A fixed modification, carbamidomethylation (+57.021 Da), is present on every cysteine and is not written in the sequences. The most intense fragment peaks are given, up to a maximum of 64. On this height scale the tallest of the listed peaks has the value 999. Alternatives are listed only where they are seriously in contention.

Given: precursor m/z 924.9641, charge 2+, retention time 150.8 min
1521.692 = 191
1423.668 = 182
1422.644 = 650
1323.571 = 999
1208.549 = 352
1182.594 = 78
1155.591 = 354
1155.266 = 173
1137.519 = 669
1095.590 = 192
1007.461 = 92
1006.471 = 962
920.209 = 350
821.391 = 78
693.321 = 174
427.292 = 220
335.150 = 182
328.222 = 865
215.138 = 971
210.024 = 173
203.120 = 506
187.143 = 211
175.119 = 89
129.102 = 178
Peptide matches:
#1 TLIVVDAMGQQSGTICR, 99%
Calculated mass: 1847.9234 Da | Precursor error: -5.2 ppm | Share of listed intensity explained: 72% | Bonds covered: 10 of 16 | From protein: Sulfurtransferase (PP_5055, Q88CX5) | Protein positions: 93-109 | Measured neutral mass: 1847.914 Da | Residues whose order the peaks leave open: T1-L2, G9-Q10, Q11-I15
Ions assigned:
1521.692 = 191 = y14
1423.668 = 182 = ?
1422.644 = 650 = y13
1323.571 = 999 = y12
1208.549 = 352 = y11
1182.594 = 78 = ?
1155.591 = 354 = ?
1155.266 = 173 = ?
1137.519 = 669 = y10
1095.590 = 192 = ?
1007.461 = 92 = ?
1006.471 = 962 = y9
920.209 = 350 = ?
821.391 = 78 = y7
693.321 = 174 = ?
427.292 = 220 = b4
335.150 = 182 = y2
328.222 = 865 = b3
215.138 = 971 = b2
210.024 = 173 = ?
203.120 = 506 = ?
187.143 = 211 = a2
175.119 = 89 = y1
129.102 = 178 = ?

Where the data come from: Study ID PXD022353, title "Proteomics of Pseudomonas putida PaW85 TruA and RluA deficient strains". The sample is from Pseudomonas putida KT2440. Sample conditions: strain: PaW85 (KT2440 isogenic); material: whole cells; genotype: truA deletion; medium: M9 glucose + casamino acids; time: mid-log phase. Cleavage enzyme: trypsin. Instrument for these spectra: LTQ Orbitrap XL.